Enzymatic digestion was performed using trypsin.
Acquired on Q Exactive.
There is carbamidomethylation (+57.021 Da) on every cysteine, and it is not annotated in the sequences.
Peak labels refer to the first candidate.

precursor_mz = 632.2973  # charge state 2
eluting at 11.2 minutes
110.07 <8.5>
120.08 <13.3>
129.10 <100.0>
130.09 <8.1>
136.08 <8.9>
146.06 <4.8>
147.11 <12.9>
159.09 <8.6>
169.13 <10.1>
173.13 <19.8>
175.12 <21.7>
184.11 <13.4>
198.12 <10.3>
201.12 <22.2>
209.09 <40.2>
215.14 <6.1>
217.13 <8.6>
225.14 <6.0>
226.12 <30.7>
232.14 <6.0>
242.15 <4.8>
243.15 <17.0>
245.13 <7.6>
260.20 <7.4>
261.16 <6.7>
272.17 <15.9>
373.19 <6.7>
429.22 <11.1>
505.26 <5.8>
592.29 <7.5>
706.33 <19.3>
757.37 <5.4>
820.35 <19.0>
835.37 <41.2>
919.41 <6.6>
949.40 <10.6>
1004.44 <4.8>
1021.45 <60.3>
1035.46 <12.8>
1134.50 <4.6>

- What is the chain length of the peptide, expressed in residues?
  10 residues in total.

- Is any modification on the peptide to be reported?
  No, there is none to report.

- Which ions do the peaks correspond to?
  - y1 +R, 175.12
- y2 +G, 232.14
- y4 +SW, 505.26
- y5 +S, 592.29
- y6 +N, 706.33
- y7 +E, 835.37
- y8 +W, 1021.45
- b2 +NK, 243.15
- b3 +W, 429.22
- b2-H2O, 225.14
- b2-NH3, 226.12
- W immonium, 159.09

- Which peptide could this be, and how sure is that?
  NKWENSSWGR [confident]

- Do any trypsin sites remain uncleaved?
  1 (after K2).

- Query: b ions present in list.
  b2 and b3.

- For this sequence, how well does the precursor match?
  Error in ppm: +0.6 (calculated m/z 632.2969).